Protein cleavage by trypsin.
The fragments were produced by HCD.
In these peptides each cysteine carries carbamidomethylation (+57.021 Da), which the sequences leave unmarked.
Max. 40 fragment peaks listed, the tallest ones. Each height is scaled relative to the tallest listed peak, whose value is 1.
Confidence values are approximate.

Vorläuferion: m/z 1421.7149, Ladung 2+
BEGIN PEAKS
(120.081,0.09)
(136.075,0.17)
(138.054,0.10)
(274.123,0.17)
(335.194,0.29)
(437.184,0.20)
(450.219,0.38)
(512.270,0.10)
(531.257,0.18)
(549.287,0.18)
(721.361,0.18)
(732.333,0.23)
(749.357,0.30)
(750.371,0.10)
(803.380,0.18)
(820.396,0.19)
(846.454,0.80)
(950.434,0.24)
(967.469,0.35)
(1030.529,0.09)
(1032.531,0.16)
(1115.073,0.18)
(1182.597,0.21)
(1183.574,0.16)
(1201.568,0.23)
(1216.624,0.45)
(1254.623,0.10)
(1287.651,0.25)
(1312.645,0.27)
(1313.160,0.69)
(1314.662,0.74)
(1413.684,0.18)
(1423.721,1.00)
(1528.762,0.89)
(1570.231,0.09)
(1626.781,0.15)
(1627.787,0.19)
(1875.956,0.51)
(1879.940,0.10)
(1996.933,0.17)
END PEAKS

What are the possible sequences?
AFPYGNVAFPHLPGSAPSWPSLVDTSK (confident)

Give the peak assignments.
120.08: imm(F); 136.08: imm(Y); 335.19: y3; 450.22: y4; 512.27: internal-PSLVD; 531.26: internal-PYGNV; 549.29: y5; 721.36: a7; 732.33: b7-NH3; 749.36: b7; 803.38: b8-NH3; 820.40: b8; 846.45: y8; 950.43: b9-NH3; 967.47: b9; 1032.53: y9; 1182.60: y23^2+; 1183.57: b11-H2O; 1201.57: b11; 1216.62: y11; 1254.62: b24^2+; 1287.65: y12; 1312.65: y25^2+; 1314.66: b12; 1413.68: y14-H2O; 1528.76: y15; 1626.78: b16; 1627.79: b16 13C; 1875.96: y18; 1996.93: b19